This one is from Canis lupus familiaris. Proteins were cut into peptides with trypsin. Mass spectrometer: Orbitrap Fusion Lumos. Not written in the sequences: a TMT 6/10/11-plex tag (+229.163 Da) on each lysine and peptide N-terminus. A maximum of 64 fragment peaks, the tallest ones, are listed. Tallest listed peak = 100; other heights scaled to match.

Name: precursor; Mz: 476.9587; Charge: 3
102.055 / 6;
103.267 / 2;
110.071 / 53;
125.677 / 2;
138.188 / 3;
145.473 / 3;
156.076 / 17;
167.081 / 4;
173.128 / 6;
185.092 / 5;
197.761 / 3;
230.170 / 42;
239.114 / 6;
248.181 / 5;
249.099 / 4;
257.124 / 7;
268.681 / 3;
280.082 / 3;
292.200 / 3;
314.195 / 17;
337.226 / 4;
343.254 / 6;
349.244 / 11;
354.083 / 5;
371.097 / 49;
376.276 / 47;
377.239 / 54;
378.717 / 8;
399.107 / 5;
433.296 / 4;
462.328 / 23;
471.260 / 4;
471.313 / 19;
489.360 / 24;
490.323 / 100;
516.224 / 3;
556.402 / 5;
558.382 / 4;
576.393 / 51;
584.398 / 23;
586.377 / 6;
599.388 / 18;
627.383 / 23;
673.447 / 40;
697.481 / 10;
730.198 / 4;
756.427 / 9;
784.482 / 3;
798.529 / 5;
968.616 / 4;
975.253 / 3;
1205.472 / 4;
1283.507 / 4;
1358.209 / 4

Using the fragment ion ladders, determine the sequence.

For precursor m/z 476.9587 and charge 3+: neutral mass 1427.854 Da.

Beginning at water plus a proton (19.018), read the y ions from the C-terminus:
y1 376.276: +357.258 = K(+229.16)
y2 489.360: +113.084 = L/I
y3 576.393: +87.033 = S
y4 673.447: +97.054 = P
Gap from the last y ion to MH+: 755.41 = residues not identified by this step

The b ladder begins at 1.007 (a proton) and is read from the N-terminus:
b1 377.239: +376.232 = F with the terminal +229.16
b2 490.323: +113.084 = L/I
b3 627.383: +137.060 = H
b4 756.427: +129.044 = E

The sequence assigned to this spectrum is FIHEPSLK, and its computed mass is 1427.854 Da. The masses do not tell L from I, so that choice is not read from the ladders.

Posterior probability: 99%
Peak identities: {"490.323": "b2", "377.239": "b1", "110.071": "immonium H", "576.393": "y3", "376.276": "y1", "230.170": "whole tag", "673.447": "y4", "489.360": "y2", "462.328": "a2", "627.383": "b3", "599.388": "a3", "314.195": "b3^2", "349.244": "a1", "756.427": "b4", "378.717": "b4^2", "102.055": "immonium E", "185.092": "int PS", "337.226": "y4^2", "167.081": "int PS-H2O", "558.382": "y3-H2O", "784.482": "y5-H2O"}